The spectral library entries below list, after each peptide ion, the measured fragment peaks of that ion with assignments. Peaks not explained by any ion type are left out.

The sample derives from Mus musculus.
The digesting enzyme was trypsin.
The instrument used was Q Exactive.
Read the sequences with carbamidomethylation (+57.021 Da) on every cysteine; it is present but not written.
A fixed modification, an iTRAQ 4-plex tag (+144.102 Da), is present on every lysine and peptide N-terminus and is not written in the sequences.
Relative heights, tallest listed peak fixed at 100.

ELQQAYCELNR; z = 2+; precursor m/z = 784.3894
112.087 6 "R-17 immonium"
133.043 10 "C(cam) immonium"
136.076 21 "Y immonium"
145.109 45 "cleaved tag"
158.092 14 "y1-17"
175.119 70 "y1"
242.150 10 "internal-LQ"
246.156 63 "a1"
272.135 16 "y2-17"
274.152 100 "b1"
289.162 11 "y2"
290.080 18 "internal-CE"
359.241 14 "a2"
363.166 8 "internal-QAY"
387.236 49 "b2"
402.246 33 "y3"
403.164 8 "internal-CEL"
453.143 13 "internal-YCE"
487.298 15 "a3"
515.295 56 "b3"
531.289 11 "y4"
615.359 7 "a4"
643.354 33 "b4"
691.320 19 "y5"
714.392 31 "b5"
775.874 12 "precursor-17^2"
837.352 7 "y6-17"
854.382 32 "y6"
877.454 9 "b6"
925.418 62 "y7"
1035.474 9 "y8-18"
1036.456 27 "y8-17"
1053.477 49 "y8"
1164.503 23 "y9-17"
1181.537 33 "y9"
1294.622 44 "y10"
Confidence in the match: 99%

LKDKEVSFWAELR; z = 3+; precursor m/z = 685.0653
120.081 53 "F immonium"
145.109 85 "cleaved tag"
158.092 28 "y1-17"
159.092 46 "W immonium"
175.119 100 "y1"
271.176 15 "y2-17"
288.203 91 "y2"
459.313 15 "b4^2"
488.283 14 "y4"
501.314 18 "internal-KEV"
523.833 52 "b5^2"
573.371 16 "b6^2"
607.878 34 "b7-18^2"
616.883 21 "b7^2"
645.419 50 "b3"
674.363 26 "y5"
690.419 22 "b8^2"
704.890 33 "y10^2"
818.976 19 "b10^2"
821.432 18 "y6"
908.465 43 "y7"
1007.533 24 "y8"
1136.572 15 "y9"
Confidence in the match: 99%